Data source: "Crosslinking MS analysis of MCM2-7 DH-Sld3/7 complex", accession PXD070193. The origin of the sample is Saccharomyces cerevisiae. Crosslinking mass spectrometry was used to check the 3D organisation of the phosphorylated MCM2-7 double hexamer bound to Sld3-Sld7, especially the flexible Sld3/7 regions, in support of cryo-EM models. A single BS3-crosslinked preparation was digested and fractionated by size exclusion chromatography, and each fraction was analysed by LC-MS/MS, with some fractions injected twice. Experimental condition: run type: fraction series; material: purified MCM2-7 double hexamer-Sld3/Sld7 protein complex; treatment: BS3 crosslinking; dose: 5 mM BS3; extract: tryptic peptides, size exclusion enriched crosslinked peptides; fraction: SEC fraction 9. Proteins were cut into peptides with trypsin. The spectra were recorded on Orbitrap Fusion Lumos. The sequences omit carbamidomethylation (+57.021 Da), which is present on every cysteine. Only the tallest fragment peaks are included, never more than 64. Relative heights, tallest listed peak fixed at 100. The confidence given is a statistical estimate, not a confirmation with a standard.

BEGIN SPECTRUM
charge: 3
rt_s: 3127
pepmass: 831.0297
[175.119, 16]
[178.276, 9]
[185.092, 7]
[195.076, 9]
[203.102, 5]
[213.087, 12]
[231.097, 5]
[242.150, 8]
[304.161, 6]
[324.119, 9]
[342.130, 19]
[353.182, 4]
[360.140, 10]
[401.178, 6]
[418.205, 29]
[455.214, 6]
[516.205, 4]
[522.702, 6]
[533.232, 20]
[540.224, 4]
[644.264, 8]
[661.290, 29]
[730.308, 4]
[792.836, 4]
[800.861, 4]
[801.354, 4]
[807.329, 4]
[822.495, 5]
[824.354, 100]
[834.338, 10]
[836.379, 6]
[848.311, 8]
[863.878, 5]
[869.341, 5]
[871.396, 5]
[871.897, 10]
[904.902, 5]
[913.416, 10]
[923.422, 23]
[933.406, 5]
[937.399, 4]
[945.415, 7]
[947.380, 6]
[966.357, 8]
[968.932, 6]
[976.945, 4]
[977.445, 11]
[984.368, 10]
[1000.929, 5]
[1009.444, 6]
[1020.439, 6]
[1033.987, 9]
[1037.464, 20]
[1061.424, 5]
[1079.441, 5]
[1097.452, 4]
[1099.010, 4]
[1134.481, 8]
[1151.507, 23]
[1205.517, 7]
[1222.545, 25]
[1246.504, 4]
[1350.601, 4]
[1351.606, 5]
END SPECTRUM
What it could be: unassigned
Observed mass: 2490.067 Da